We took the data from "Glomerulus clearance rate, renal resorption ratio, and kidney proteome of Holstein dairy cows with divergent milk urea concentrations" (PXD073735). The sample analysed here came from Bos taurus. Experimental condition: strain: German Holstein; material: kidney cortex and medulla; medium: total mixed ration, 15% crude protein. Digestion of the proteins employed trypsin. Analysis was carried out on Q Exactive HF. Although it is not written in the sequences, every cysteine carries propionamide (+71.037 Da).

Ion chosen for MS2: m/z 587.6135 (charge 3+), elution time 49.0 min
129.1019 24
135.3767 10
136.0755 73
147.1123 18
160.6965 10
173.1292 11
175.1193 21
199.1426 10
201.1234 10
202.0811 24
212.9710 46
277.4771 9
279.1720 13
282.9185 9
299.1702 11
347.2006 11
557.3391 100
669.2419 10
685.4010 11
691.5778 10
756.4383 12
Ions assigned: 175.1193 is y1 +R | 347.2006 is y3 +AT | 557.3391 is y5 +PL | 279.1720 is y5(2+) | 685.4010 is y6 +Q | 756.4383 is y7 +A | 202.0811 is b2 +SN | 136.0755 is imm(Y)
Top candidate: SNYYDAYQAQPLATR
Reliability: probable, 90%
Molecular formula: C78H113N21O26
Theoretical neutral mass: 1759.8166 Da
Intensity explained: 59%
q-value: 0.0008
Measured neutral mass: 1759.819 Da
Order taken from the database: S1-N2, Y3-Q8, P11-L12, A13-T14